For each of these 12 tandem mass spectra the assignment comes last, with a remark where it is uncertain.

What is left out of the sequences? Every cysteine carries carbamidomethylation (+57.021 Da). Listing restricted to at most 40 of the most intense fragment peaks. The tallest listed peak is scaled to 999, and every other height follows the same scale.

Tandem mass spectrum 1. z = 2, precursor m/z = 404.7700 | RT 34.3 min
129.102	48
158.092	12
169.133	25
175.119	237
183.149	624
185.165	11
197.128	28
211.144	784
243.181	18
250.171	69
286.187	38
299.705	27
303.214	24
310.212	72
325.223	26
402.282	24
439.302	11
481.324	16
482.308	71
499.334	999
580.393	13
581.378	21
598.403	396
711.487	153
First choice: PLVPVKR (0.90)
Chemical formula: C38H69N11O8
Precursor error: -9.4 ppm
Species: Homo sapiens
Peak labels: 499.334 y4, 211.144 b2, 183.149 a2, 598.403 y5, 175.119 y1, 711.487 y6, 310.212 b3, 482.308 y4-NH3, 250.171 y4^2, 286.187 y2-NH3, 197.128 VP internal, 299.705 y5^2, 325.223 PVK internal, 169.133 VP-CO internal, 402.282 y3, 303.214 y2, 581.378 y5-NH3, 481.324 y4-H2O, 158.092 y1-NH3

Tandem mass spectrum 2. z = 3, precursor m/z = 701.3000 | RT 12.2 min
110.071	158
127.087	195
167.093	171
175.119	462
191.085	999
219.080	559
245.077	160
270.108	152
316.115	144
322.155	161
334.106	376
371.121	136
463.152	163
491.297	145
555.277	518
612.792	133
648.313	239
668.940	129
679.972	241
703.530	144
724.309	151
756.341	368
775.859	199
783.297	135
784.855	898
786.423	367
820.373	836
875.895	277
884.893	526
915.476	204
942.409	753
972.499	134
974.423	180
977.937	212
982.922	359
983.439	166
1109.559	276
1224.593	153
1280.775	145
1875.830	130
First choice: M(ox)ADEAGSEADHEGTHSTKRG (0.98)
Chemical formula: C81H128N28O36S
Precursor error: +0.7 ppm
Species: Homo sapiens
Peak labels: 191.085 a2, 784.855 y15^2, 820.373 y16^2, 942.409 y18^2, 219.080 b2, 884.893 y17^2, 555.277 y10^2, 334.106 b3, 756.341 y14^2, 786.423 y7, 875.895 y17-H2O^2, 1109.559 y10, 679.972 precursor-CH4SO^3, 648.313 y12^2, 977.937 y19^2, 775.859 y15-H2O^2, 463.152 b4, 245.077 DE internal, 110.071 Imm-H, 1224.593 y11, 270.108 b3-CH4SO, 316.115 ADE internal, 972.499 y9, 612.792 y11^2

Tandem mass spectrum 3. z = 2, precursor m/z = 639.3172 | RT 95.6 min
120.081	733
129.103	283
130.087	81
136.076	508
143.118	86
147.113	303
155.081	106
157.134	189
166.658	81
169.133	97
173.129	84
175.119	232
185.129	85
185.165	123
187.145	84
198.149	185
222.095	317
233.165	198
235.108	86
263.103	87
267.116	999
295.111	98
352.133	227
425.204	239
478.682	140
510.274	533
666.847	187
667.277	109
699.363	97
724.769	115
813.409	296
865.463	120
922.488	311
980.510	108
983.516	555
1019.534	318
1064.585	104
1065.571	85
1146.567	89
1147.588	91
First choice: MYGINYFEIK (0.99)
Chemical formula: C61H88N12O16S
Precursor error: +2.9 ppm
Species: Homo sapiens
Peak labels: 267.116 a2, 120.081 Imm-F, 983.516 y8, 136.076 Imm-Y, 147.113 y1, 813.409 y6, 129.103 y1-H2O, 352.133 b3, 295.111 b2, 699.363 y5, 1146.567 y9, 130.087 y1-NH3

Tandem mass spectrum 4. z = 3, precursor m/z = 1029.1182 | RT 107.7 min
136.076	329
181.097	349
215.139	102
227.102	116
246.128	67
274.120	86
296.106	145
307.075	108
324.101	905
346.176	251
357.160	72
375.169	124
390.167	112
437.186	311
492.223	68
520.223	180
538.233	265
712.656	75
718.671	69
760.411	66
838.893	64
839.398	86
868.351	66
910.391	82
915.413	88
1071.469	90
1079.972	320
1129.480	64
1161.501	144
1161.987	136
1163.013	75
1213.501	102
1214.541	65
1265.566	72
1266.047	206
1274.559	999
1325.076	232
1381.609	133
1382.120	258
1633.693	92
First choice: YCLTPEYPELGEPAHN(deam)HHAHNYYNSA (0.80); YCLTPEYPELGEPAHNHHAHN(deam)YYNSA (0.05); none of these (0.15)
Species: Homo sapiens
Peak labels, taking the likeliest candidate: 1274.559 y22^2, 324.101 b2, 136.076 Imm-Y, 1079.972 y19^2, 437.186 b3, 538.233 b4, 1382.120 y24^2 iso1, 1325.076 y23^2, 1266.047 y22-NH3^2, 520.223 b4-H2O, 296.106 a2, 1161.501 y20^2, 1381.609 y24^2, 375.169 CLT internal, 227.102 PE internal, 390.167 PEY internal, 215.139 LT internal, 1633.693 y14, 274.120 CL internal, 357.160 CLT-H2O internal, 246.128 CL-CO internal, 868.351 y7

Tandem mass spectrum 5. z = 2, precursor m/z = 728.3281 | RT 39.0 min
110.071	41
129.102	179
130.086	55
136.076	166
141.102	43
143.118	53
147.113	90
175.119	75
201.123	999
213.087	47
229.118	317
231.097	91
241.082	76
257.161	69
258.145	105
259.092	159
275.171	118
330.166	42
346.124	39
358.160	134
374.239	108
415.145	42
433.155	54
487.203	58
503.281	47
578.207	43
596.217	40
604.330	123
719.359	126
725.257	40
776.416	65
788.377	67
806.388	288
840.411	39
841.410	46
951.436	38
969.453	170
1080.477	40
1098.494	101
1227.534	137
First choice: DIEEYSDTEVQK (0.99)
Chemical formula: C61H94N14O27
Precursor error: +0.2 ppm
Species: Homo sapiens
Peak labels: 201.123 a2, 229.118 b2, 806.388 y7, 129.102 y1-H2O, 969.453 y8, 136.076 Imm-Y, 259.092 EE internal, 1227.534 y10, 358.160 b3, 719.359 y6, 604.330 y5, 275.171 y2, 374.239 y3, 258.145 y2-NH3, 1098.494 y9, 231.097 TE internal, 147.113 y1, 241.082 EE-H2O internal, 257.161 y2-H2O, 788.377 y7-H2O, 487.203 b4, 130.086 y1-NH3, 433.155 SDTE internal, 503.281 y4, 213.087 TE-H2O internal, 330.166 a3, 1080.477 y9-H2O, 346.124 DTE internal, 951.436 y8-H2O

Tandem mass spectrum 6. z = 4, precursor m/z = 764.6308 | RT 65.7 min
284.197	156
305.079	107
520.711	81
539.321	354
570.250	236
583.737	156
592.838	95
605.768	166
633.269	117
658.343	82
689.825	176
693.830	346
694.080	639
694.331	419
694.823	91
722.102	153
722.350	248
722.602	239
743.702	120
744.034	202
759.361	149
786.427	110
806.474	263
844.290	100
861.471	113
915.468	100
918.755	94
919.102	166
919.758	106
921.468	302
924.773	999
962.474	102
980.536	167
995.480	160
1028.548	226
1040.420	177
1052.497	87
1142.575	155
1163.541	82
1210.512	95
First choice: GLLPDSFHTETLEDTEKPSVNERPSEK (0.60); none of these (0.40)
Peak labels: 924.773 y24^3, 694.080 y24^4 iso1, 694.331 y24^4 iso2, 693.830 y24^4, 722.350 y25^4 iso1, 722.602 y25^4 iso2, 284.197 b3, 1142.575 y10, 722.102 y25^4, 962.474 y25^3, 1163.541 y20^2

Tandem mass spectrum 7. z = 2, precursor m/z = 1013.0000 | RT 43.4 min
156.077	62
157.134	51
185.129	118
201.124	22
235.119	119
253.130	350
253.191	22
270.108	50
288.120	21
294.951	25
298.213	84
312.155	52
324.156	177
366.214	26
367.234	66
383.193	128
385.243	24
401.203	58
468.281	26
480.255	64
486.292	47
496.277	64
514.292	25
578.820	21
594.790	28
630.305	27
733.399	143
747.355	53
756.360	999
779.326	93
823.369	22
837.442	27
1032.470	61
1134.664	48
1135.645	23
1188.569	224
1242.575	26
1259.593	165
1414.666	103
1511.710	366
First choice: ALLSEPPEPGGEDGPVNLPH (0.99)
Chemical formula: C89H137N23O31
Precursor error: +0.2 ppm
Species: Homo sapiens
Peak labels: 756.360 y15^2, 1511.710 y15, 253.130 y2, 1188.569 y12, 324.156 EPP internal, 733.399 y7, 235.119 y2-H2O, 185.129 b2, 1414.666 y14, 298.213 b3, 367.234 b4-H2O, 496.277 b5-H2O, 480.255 y4, 156.077 y1, 747.355 y15-H2O^2, 157.134 a2, 270.108 DGP internal, 486.292 a5, 594.790 y12^2, 837.442 b8, 366.214 y3, 514.292 b5, 385.243 b4, 201.124 LS internal

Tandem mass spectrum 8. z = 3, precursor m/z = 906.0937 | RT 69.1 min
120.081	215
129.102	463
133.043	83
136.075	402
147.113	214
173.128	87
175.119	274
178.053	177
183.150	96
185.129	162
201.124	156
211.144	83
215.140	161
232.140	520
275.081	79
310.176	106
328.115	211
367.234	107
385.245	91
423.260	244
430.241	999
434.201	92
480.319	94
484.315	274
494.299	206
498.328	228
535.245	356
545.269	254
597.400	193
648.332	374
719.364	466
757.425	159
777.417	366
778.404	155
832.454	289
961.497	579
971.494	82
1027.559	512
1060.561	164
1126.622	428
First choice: KSTYSPLPDDYNCNVELALTSDGR selected as M+1 (0.90)
Chemical formula: C115H179N31O43S
Species: Homo sapiens
Peak labels: 961.497 y9, 232.140 y2, 719.364 y7, 136.075 Imm-Y, 648.332 y6, 777.417 b7, 535.245 y5, 832.454 y8, 175.119 y1, 328.115 PDD internal, 1060.561 y10, 434.201 y4, 133.043 Imm-C(cam), 971.494 b9-H2O

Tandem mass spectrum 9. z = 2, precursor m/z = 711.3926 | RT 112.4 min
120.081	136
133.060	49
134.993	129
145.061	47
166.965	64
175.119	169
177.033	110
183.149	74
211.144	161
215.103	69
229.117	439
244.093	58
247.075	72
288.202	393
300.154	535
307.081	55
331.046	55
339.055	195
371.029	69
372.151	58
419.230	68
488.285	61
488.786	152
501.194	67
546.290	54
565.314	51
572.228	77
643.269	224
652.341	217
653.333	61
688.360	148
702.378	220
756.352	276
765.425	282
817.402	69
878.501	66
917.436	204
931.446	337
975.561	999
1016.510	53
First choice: LDAFPLLSAYVGR (0.99)
Chemical formula: C67H104N16O18
Precursor error: -0.6 ppm
Species: Homo sapiens
Peak labels: 975.561 y9, 300.154 b3, 229.117 b2, 765.425 y7, 702.378 precursor-H2O^2, 652.341 y6, 175.119 y1, 211.144 PL internal, 120.081 Imm-F, 183.149 PL-CO internal, 878.501 y8, 488.285 y9^2, 565.314 y5

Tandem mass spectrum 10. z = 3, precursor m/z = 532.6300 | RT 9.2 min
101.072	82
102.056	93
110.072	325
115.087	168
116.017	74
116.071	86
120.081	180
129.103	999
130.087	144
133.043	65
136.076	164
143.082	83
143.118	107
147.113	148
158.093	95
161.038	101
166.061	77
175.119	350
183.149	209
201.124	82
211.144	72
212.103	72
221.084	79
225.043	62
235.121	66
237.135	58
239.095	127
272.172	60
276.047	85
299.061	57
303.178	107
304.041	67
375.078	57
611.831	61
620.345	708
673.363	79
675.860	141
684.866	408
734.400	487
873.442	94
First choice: KVEPLRAELQEGAR (0.90)
Chemical formula: C68H118N22O22
Precursor error: -6.8 ppm
Species: Homo sapiens
Peak labels: 620.345 y11^2, 734.400 y13^2, 684.866 y12^2, 175.119 y1, 303.178 y3, 158.093 y1-NH3, 873.442 y8, 102.056 Imm-E, 101.072 Imm-Q, 673.363 y6, 211.144 b2-NH3, 611.831 y11-NH3^2

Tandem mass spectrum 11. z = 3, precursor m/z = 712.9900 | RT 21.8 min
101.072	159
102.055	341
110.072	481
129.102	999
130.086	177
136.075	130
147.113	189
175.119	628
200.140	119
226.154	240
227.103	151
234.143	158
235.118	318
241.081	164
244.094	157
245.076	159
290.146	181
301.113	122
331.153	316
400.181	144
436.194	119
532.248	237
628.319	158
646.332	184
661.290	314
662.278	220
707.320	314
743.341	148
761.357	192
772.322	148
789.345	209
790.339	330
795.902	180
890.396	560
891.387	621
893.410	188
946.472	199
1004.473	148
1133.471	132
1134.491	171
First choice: HPNSPLDEENLTQENQDR selected as M+1 (0.45); HPNSPLDEENLTQ(deam)ENQDR (0.45)
Species: Homo sapiens
Peak labels, taking the likeliest candidate: 175.119 y1, 890.396 b8, 110.072 Imm-H, 102.055 Imm-E, 235.118 b2, 331.153 y5^2, 661.290 y5, 532.248 y4, 789.345 y6, 761.357 b7, 646.332 b6, 290.146 y2, 101.072 Imm-Q, 245.076 DE internal, 628.319 b6-H2O, 244.094 EN internal, 772.322 y6-NH3, 743.341 b7-H2O, 1133.471 b10, 436.194 b4

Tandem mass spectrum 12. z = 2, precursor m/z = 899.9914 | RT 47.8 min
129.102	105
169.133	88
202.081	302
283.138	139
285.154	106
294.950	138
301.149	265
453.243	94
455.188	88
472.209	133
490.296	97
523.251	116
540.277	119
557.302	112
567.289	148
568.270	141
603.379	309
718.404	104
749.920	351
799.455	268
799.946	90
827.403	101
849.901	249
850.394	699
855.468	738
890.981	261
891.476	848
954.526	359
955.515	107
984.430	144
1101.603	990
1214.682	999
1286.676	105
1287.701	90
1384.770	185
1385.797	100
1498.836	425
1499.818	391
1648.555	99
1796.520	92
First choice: NSVNGIIFVHDLTNKK (0.99)
Chemical formula: C80H131N23O24
Precursor error: -3.0 ppm
Species: Homo sapiens
Peak labels: 1214.682 y10, 1101.603 y9, 891.476 precursor-NH3^2, 855.468 y7, 1498.836 y13, 954.526 y8, 749.920 y13^2, 603.379 y5, 202.081 b2, 799.455 y14^2, 301.149 b3, 890.981 precursor-H2O^2, 1384.770 y12, 567.289 b6-H2O, 568.270 b6-NH3, 283.138 b3-H2O, 472.209 b5, 285.154 NGI internal, 129.102 y1-H2O, 718.404 y6, 490.296 y4, 455.188 b5-NH3

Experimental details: The analysed material came from Homo sapiens. Peptide fragmentation: HCD.